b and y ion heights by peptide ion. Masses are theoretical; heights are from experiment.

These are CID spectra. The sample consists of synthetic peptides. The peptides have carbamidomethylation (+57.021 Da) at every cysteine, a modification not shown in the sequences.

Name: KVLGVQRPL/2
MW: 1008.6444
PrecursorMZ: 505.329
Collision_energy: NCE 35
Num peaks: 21
199.642 4 b4++
228.171 8 b2+
229.155 9 y2+
249.176 11 b5++
306.695 2 y5++
313.205 3 b6++
341.255 7 b3+
385.256 7 y3+
391.748 12 y7++
398.276 5 b4+
439.782 29 b8++
441.282 10 y8++
497.345 68 b5+
513.314 15 y4+
612.383 9 y5+
625.403 2 b6+
669.404 45 y6+
781.504 8 b7+
782.488 100 y7+
878.557 3 b8+
881.557 39 y8+

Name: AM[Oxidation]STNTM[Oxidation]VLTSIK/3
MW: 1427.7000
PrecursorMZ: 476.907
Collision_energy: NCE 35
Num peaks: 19
147.113 9 y1+
219.080 18 b2+
260.197 18 y2+
306.112 9 b3+
330.718 9 y6++
347.229 9 y3+
404.236 27 y7++
407.159 27 b4+
448.277 36 y4+
454.760 100 y8++
511.781 9 y9++
521.202 36 b5+
561.361 91 y5+
562.305 18 y10++
605.821 27 y11++
622.250 27 b6+
660.429 73 y6+
769.286 36 b7+
807.464 18 y7+

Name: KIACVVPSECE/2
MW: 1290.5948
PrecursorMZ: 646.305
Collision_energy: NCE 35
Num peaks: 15
308.091 6 y2+
313.223 1 b3+
473.254 1 b4+
524.166 2 y4+
572.323 27 b5+
621.218 100 y5+
671.391 97 b6+
720.287 19 y6+
768.444 2 b7+
819.355 1 y7+
855.476 2 b8+
979.386 3 y8+
984.518 14 b9+
1050.423 2 y9+
1144.549 3 b10+

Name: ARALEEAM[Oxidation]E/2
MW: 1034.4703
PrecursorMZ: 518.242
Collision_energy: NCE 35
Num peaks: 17
148.060 5 y1+
228.146 4 b2+
295.096 38 y2+
299.183 2 b3+
366.133 20 y3+
371.198 11 b7++
412.267 25 b4+
444.716 100 b8++
482.724 2 y8++
495.176 19 y4+
541.309 32 b5+
624.218 12 y5+
670.352 31 b6+
737.302 2 y6+
741.389 58 b7+
808.339 6 y7+
888.424 55 b8+

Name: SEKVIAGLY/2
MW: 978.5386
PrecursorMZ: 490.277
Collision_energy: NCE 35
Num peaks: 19
182.081 66 y1+
217.082 9 b2+
295.165 12 y2+
314.687 1 b6++
343.198 2 b7++
345.177 4 b3+
352.187 15 y3+
382.239 2 y7++
399.740 23 b8++
423.224 60 y4+
444.245 7 b4+
446.761 2 y8++
536.308 11 y5+
557.329 55 b5+
628.366 33 b6+
635.376 9 y6+
685.388 19 b7+
763.471 21 y7+
798.472 100 b8+

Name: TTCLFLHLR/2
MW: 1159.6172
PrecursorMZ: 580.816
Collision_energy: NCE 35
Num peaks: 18
175.119 8 y1+
203.103 5 b2+
288.203 16 y2+
343.211 1 y5++
363.133 5 b3+
399.753 2 y6++
425.262 44 y3+
476.217 7 b4+
479.768 100 y7++
530.292 23 y8++
538.346 52 y4+
623.286 6 b5+
685.414 69 y5+
736.370 5 b6+
798.498 35 y6+
873.429 13 b7+
958.529 40 y7+
986.513 13 b8+

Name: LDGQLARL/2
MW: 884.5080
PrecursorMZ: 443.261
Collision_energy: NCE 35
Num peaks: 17
132.102 3 y1+
229.118 43 b2+
286.140 6 b3+
288.203 39 y2+
300.695 4 y5++
329.206 5 y6++
359.240 86 y3+
377.714 39 b7++
386.719 11 y7++
414.198 45 b4+
472.324 89 y4+
527.282 18 b5+
598.320 10 b6+
600.383 9 y5+
657.404 100 y6+
754.421 14 b7+
772.431 22 y7+

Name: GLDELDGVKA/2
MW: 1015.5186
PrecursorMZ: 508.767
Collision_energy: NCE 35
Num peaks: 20
171.113 19 b2+
218.150 62 y2+
245.137 13 y5++
286.140 21 b3+
301.679 1 y6++
317.218 4 y3+
374.240 8 y4+
415.182 29 b4+
423.714 15 y8++
464.243 39 b9++
480.256 7 y9++
489.267 90 y5+
528.266 40 b5+
602.351 46 y6+
643.293 6 b6+
700.315 5 b7+
731.393 26 y7+
799.383 93 b8+
846.420 100 y8+
927.478 7 b9+

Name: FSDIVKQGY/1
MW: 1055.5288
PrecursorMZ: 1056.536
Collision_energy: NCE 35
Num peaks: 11
350.135 10 b3+
367.161 3 y3+
463.219 12 b4+
495.256 35 y4+
562.287 35 b5+
594.325 14 y5+
690.382 11 b6+
707.409 14 y6+
818.441 100 b7+
822.436 6 y7+
875.462 26 b8+

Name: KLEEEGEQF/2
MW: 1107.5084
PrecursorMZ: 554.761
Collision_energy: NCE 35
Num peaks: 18
166.086 18 y1+
242.186 11 b2+
294.145 20 y2+
315.161 6 b5++
371.229 29 b3+
408.193 12 b7++
423.187 1 y3+
472.222 30 b8++
480.209 22 y4+
500.271 15 b4+
609.251 9 y5+
629.314 34 b5+
686.336 8 b6+
738.294 13 y6+
815.378 56 b7+
867.337 14 y7+
943.437 100 b8+
980.421 5 y8+

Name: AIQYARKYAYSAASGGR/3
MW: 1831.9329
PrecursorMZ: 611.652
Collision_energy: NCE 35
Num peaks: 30
185.128 4 b2+
289.162 5 y3+
313.187 11 b3+
376.194 21 y4+
447.231 45 y5+
476.250 4 b4+
497.777 15 b8++
501.736 3 y10++
518.268 42 y6+
533.296 12 b9++
547.287 3 b5+
565.783 2 y11++
605.300 37 y7+
614.827 1 b10++
643.834 5 y12++
658.343 8 b11++
679.352 18 y13++
693.862 11 b12++
703.389 7 b6+
729.380 7 b13++
760.884 100 y14++
768.363 42 y8+
772.896 4 b14++
824.913 88 y15++
831.484 13 b7+
839.401 29 y9+
881.455 7 y16++
994.547 3 b8+
1002.464 6 y10+
1065.584 4 b9+

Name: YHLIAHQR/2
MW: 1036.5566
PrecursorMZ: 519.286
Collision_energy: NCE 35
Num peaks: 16
175.119 4 y1+
256.140 2 y4++
301.130 60 b2+
303.178 6 y2+
369.224 2 y6++
414.214 47 b3+
432.230 3 b7++
437.754 23 y7++
440.236 17 y3+
511.274 100 y4+
527.298 6 b4+
598.335 8 b5+
624.358 39 y5+
735.394 5 b6+
737.442 75 y6+
863.452 3 b7+